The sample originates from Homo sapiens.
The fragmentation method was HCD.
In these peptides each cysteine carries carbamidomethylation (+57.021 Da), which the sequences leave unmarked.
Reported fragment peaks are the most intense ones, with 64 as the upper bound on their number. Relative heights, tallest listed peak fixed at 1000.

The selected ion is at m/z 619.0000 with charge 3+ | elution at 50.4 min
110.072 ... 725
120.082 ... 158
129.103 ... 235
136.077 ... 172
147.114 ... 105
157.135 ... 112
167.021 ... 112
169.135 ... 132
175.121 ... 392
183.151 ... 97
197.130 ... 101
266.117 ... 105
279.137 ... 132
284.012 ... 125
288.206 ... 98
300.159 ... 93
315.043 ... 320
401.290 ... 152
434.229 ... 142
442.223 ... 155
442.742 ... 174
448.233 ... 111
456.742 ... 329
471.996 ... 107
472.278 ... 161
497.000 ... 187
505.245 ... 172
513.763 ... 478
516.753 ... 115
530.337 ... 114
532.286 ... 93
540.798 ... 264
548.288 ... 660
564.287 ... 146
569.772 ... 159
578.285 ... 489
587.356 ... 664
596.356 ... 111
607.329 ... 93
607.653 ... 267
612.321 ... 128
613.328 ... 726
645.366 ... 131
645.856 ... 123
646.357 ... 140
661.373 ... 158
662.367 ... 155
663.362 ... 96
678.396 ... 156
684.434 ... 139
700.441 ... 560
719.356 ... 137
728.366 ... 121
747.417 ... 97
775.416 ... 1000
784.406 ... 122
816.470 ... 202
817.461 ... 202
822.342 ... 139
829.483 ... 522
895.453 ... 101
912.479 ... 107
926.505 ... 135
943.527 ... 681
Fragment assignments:
y1	175.121
y2	288.206
y3	401.290
y4	530.337
y5	587.356
y6	700.441
y7	829.483
y8	943.527
y9++	540.798
b4	548.288
b5	661.373
b6	775.416
b7	912.479
b7++	456.742
b8++	513.763
b9++	578.285
b13++	784.406
y8-NH3	926.505
y9-NH3++	532.286
b7-NH3	895.453
b7-NH3++	448.233
b8-NH3++	505.245
b9-NH3++	569.772
a6	747.417
p-NH3+++	613.328
internal EIG	300.159
imm H	110.072
imm Y	136.077
ID: RLYDLNHNEIGELIR
How sure: probable
Elemental formula: C81H131N25O25
Calculated mass: 1853.9748 Da
Explained intensity: 64%
Cleavages seen: 11 of 14
Protein match: U5 small nuclear ribonucleoprotein 200 kDa helicase (SNRNP200, O75643)
Residues: 1152-1166
Organism: Homo sapiens
Stretches of unproven order: R1-D4